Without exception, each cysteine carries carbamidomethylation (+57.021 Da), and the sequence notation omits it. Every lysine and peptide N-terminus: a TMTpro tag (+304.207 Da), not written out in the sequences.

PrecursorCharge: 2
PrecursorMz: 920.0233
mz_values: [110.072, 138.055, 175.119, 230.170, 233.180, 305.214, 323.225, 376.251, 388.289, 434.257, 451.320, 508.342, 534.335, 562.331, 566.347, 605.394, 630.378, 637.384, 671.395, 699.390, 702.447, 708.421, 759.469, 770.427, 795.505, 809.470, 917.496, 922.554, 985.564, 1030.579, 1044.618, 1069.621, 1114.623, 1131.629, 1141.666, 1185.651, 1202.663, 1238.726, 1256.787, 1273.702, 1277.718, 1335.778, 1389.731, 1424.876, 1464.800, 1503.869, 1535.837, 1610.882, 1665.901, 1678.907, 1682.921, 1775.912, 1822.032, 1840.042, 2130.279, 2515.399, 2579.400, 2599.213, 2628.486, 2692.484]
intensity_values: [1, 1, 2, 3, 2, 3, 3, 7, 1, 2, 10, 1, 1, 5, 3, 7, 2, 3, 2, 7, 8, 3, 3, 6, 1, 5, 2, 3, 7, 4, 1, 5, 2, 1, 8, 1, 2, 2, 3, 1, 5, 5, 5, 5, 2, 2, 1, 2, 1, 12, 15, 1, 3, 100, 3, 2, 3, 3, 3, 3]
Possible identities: {"AWHAFLTAADK": "near certain"}
Modified residues: only the fixed ones | Formula: C74[13C]14H133N17[15N]4O21 | Theoretical neutral mass: 1838.0336 Da | Matched intensity: 25% | Bond coverage: 10 of 10 | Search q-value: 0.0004 | Protein: Protein kinase C and casein kinase substrate in neurons protein 3 isoform X1 (PACSIN3, A0A9F5MX00) | Residues: 80-90
Peak assignments:
451.320 → y_1
376.251 → b_1
699.390 → b_3
770.427 → b_4
562.331 → b_2
1069.621 → y_7
1277.718 → y_9
809.470 → y_5
1030.579 → b_6
708.421 → y_4
922.554 → y_6
637.384 → y_3
305.214 → intact tag
566.347 → y_2
917.496 → b_5
671.395 → a_3
1202.663 → b_8
1131.629 → b_7
1273.702 → b_9
110.072 → imm(H)
534.335 → a_2

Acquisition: Sampled organism(s): Python bivittatus. Sample conditions: material: heart ventricle tissue; mixed: pooled feeding timepoints (TMT multiplex). Cleaved with trypsin. The data come from Q Exactive HF-X. Peaks come from MaxQuant's processed lists, in which most multiply charged fragments are given as 1+.